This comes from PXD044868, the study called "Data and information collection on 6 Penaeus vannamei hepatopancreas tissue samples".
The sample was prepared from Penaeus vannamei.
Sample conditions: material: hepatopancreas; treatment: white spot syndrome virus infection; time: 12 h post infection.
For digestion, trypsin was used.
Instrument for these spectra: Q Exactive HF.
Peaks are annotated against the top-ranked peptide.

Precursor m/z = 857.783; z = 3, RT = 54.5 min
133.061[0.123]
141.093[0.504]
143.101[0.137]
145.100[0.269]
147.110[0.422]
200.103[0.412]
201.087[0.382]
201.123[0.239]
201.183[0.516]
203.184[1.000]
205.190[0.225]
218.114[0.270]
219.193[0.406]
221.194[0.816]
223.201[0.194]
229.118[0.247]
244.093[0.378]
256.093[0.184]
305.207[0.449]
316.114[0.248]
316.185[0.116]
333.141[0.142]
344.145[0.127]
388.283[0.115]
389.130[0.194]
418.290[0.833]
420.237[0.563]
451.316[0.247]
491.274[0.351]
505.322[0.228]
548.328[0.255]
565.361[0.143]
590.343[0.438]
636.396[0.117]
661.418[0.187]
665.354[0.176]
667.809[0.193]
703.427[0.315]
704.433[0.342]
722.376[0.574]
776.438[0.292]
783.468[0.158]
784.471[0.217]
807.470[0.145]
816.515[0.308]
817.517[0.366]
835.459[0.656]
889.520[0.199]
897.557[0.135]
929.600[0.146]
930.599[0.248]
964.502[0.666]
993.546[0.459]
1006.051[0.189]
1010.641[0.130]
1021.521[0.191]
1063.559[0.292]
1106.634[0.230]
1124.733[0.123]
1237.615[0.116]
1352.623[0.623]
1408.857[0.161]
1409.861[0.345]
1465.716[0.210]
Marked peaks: 218.11 y2 +QA, 333.14 y3 +D, 993.55 y6 +K[+304.2054]DL, 1106.63 y7 +I, 418.29 b1 +[+304.2054]-L, 505.32 b2 +S, 665.35 b3 +C[+57.0215], 722.38 b4 +G, 835.46 b5 +L, 964.50 b6 +E, 1021.52 b7 +G, 1237.62 b9 +TD, 1352.62 b10 +D, 1465.72 b11 +L, 1006.05 b13++ +IK[+304.2054], 1063.56 b14++ +D, 200.10 y2-H2O, 201.09 y2-NH3, 316.11 y3-NH3, 807.47 a5, 344.15 int. DDL, 389.13 int. GTDD, 661.42 int. IK[+304.2054]D, 776.44 int. K[+304.2054]DLD
Interpretation: [+304.2054]-LSC[+57.0215]GLEGTDDLIK[+304.2054]DLDQA
Estimated confidence: high
Modifications: an iTRAQ 8-plex tag on the N-terminus, carbamidomethylation on C3 and an iTRAQ 8-plex tag on K13
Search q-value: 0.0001
Source protein: cystathionine gamma-lyase (C7M84_006448, A0A423TEZ4)
Location: 359-376
Organism: Penaeus vannamei
Measured neutral mass: 2570.327 Da
Specificity: one end was not made by the enzyme
Order not fixed by the main ion series: T8-D9, Q17-A18